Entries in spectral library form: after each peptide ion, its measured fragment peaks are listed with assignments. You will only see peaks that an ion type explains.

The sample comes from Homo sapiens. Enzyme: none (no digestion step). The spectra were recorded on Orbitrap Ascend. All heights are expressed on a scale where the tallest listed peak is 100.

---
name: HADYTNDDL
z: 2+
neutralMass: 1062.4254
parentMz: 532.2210
mass_to_charge: [932.339, 487.194, 817.312, 136.076, 209.104, 132.102, 570.233, 702.286, 588.242, 324.131, 285.619, 306.120, 247.129, 459.201, 110.072]
h: [100, 73, 31, 31, 27, 27, 27, 24, 23, 17, 16, 14, 13, 13, 11]
ann: ["b8", "b4", "b7", "Y immonium", "b2", "y1", "b5-H2O", "b6", "b5", "b3", "b5-H2O++", "b3-H2O", "y2", "a4", "H immonium"]
Estimated probability: 0.99

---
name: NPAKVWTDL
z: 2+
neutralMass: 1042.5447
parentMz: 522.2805
mass_to_charge: [929.520, 832.462, 132.102, 247.129, 761.422, 448.220, 895.432, 212.103, 797.434, 229.119, 493.279, 195.077, 266.114, 283.141, 348.178, 510.306]
h: [100, 41, 24, 18, 12, 8, 7, 7, 6, 5, 5, 4, 4, 4, 4, 4]
ann: ["y8", "y7", "y1", "y2", "y6", "b8-NH3++", "b8-NH3", "b2", "b7", "y2-H2O", "b5-NH3", "b2-NH3", "b3-NH3", "b3", "y3", "b5"]
Estimated probability: 0.99

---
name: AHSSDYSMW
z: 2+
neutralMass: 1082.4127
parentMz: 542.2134
mass_to_charge: [730.280, 879.331, 205.097, 748.290, 861.322, 159.092, 209.104, 336.139, 136.076, 661.258, 498.195, 110.071, 633.266, 720.295, 851.333, 643.252, 296.135, 225.099, 480.182]
h: [100, 91, 79, 76, 72, 30, 26, 26, 24, 23, 21, 18, 12, 10, 10, 9, 8, 6, 5]
ann: ["b7-H2O", "b8", "y1", "b7", "b8-H2O", "W immonium", "b2", "y2", "Y immonium", "b6", "b5", "H immonium", "a6", "a7", "a8", "b6-H2O", "b3", "internal-HS", "b5-H2O"]
Estimated probability: 0.99

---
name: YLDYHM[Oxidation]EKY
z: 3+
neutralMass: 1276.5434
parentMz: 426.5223
mass_to_charge: [136.076, 249.160, 886.386, 1001.404, 110.071, 937.403, 182.082, 362.161, 586.256, 723.315, 659.314, 310.177, 330.163]
h: [100, 18, 15, 15, 10, 10, 9, 7, 7, 5, 5, 4, 4]
ann: ["Y immonium", "a2", "y6", "y7", "H immonium", "y7-CH4SO", "y1", "y5++", "y4", "y5", "y5-CH4SO", "y2", "y5-CH4SO++"]
Estimated probability: 0.99

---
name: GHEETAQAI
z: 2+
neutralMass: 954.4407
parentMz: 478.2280
mass_to_charge: [625.260, 753.316, 132.102, 203.139, 824.354, 554.221, 110.071, 377.161, 195.088, 324.131, 384.223, 313.133]
h: [100, 66, 64, 60, 45, 43, 30, 24, 23, 22, 22, 19]
ann: ["b6", "b7", "y1", "y2", "b8", "b5", "H immonium", "b7++", "b2", "b3", "y4-H2O", "b6++"]
Estimated probability: 0.99